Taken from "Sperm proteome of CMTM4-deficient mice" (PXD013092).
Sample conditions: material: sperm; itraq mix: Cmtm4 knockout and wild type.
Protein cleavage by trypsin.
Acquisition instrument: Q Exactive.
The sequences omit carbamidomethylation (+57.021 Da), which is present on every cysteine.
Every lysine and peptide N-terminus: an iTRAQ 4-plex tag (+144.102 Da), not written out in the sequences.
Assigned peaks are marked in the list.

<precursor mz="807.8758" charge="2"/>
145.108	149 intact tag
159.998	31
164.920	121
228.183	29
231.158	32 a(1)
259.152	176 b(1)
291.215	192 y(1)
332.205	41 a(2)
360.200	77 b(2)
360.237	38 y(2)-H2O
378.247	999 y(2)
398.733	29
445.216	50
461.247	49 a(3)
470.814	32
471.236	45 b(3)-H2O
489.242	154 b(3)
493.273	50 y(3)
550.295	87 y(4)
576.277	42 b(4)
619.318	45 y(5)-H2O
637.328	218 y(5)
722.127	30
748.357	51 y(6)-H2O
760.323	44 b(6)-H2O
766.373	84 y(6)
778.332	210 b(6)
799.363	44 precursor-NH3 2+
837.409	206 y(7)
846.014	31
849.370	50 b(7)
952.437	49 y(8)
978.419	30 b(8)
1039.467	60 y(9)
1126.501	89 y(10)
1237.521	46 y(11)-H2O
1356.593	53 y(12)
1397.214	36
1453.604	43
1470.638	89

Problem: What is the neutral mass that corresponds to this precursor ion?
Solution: Neutral mass: 1613.737 Da; formula: (m/z − 1.00728) × 2.

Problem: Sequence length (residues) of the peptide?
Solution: 13 amino acid residues.

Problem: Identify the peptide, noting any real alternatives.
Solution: {"NTESSDAESGDSK": 0.90}

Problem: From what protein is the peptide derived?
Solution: Cylicin-1 (Cylc1, A0A1B0GR13), residues 331 to 343.

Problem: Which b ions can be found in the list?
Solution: b1, b2, b3, b4, b6, b7 and b8.